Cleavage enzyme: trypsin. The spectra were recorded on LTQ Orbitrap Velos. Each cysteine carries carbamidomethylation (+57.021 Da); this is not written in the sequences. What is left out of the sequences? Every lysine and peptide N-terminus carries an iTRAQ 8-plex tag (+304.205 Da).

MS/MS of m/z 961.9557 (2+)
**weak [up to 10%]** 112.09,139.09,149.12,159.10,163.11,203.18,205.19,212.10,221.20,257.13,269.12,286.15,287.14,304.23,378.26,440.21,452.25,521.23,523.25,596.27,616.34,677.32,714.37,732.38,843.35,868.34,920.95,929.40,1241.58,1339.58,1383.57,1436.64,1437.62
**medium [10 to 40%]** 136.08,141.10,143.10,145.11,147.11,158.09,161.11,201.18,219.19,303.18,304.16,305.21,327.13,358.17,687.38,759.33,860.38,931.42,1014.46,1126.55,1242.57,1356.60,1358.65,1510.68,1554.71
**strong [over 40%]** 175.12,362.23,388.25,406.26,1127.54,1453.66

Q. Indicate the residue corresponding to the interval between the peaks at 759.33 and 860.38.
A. With a residue mass of 101.05, threonine (T) matches the gap of 101.05.

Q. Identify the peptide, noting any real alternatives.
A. TPNDLM(ox)ATYYEQ(deam)R
Estimated probability: 98%

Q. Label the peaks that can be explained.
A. 175.12 [y1 +R], 304.16 [y2 +Q(deam)], 596.27 [y4 +YE], 759.33 [y5 +Y], 860.38 [y6 +T], 931.42 [y7 +A], 406.26 [b1 +T], 732.38 [b4 +PND], 158.09 [y1-NH3], 286.15 [y2-H2O], 287.14 [y2-NH3], 843.35 [y6-NH3], 1014.46 [y8-CH4SO], 1127.54 [y9-CH4SO], 1242.57 [y10-CH4SO], 1356.60 [y11-CH4SO], 1453.66 [y12-CH4SO], 714.37 [b4-H2O], 378.26 [a1], 327.13 [PND internal], 440.21 [PNDL internal], 112.09 [Imm-R-NH3], 136.08 [Imm-Y]

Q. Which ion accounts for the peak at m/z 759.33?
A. For m/z 759.33, the assignment is y5: the last 5 residues (YYEQR), charge 1+.

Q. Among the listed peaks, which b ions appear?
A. b1 and b4.